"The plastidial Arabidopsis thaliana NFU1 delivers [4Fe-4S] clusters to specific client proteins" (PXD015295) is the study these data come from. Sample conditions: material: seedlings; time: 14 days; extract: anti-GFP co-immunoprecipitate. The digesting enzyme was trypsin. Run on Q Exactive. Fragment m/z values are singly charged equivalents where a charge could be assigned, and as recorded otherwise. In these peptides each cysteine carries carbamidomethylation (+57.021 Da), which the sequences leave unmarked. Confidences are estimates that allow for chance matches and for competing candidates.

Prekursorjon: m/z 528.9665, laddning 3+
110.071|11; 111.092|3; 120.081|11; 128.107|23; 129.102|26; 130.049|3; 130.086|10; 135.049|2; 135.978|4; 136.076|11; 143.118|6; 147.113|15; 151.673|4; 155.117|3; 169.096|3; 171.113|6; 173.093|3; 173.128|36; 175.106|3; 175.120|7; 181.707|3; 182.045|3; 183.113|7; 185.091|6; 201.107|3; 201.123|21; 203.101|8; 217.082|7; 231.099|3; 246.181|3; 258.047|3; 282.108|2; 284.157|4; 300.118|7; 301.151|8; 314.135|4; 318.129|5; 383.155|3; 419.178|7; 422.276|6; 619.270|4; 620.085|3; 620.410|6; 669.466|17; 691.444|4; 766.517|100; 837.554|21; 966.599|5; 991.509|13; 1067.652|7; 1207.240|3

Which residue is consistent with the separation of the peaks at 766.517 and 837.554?
The spacing comes out at 71.037. That corresponds to alanine (A), residue mass 71.037.

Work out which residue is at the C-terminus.
It is lysine (K).

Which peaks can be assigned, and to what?
- 147.113: y1
- 246.181: y2
- 173.128: y3 2+
- 669.466: y6
- 766.517: y7
- 837.554: y8
- 966.599: y9
- 1067.652: y10
- 201.123: b2
- 129.102: y1-H2O
- 130.086: y1-NH3
- 183.113: b2-H2O
- 284.157: b3-H2O
- 169.096: internal AP
- 175.106: internal TT-CO
- 185.091: internal TT-H2O
- 203.101: internal TT
- 217.082: internal TD
- 231.099: internal TE
- 300.118: internal TTD-H2O
- 318.129: internal TTD
- 419.178: internal TTDT
- 422.276: internal PPVK
- 620.410: internal PPVKVV

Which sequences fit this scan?
1) VTTDTTEAPPVKVVK (99%)

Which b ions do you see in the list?
b2.

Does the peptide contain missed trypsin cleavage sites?
Cleavage did not occur after K12; the total is 1.

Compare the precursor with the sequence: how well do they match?
From the calculated m/z, 528.9663, an error of +0.4 ppm follows.